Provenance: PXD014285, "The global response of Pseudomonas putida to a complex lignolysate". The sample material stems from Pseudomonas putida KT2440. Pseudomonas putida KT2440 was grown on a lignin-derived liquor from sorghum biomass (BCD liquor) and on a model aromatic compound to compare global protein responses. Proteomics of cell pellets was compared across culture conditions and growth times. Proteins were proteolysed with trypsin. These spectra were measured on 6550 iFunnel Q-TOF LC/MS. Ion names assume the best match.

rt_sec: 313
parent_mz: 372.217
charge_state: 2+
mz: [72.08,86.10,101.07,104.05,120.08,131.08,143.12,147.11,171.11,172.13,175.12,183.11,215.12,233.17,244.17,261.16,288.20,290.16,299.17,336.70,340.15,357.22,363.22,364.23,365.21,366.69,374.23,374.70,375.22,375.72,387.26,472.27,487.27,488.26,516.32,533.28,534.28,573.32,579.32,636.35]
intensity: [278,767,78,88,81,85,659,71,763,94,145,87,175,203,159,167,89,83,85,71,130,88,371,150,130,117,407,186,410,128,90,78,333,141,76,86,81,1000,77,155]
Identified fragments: y1 at 147.11; y2 at 244.17; y4 at 472.27; y5 at 573.32; y6^2 at 336.70; b2 at 171.11; b6-H2O at 579.32; a2 at 143.12; precursor-H2O^2 at 363.22; V immonium at 72.08; L/I immonium at 86.10
Sequences that fit:
1) AVTDLPK (0.90)
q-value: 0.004; From protein: Small ribosomal subunit protein uS8 (rpsH, Q88QM1); Residues: 88-94; Protein's organism: Pseudomonas putida; Precursor neutral mass: 742.419 Da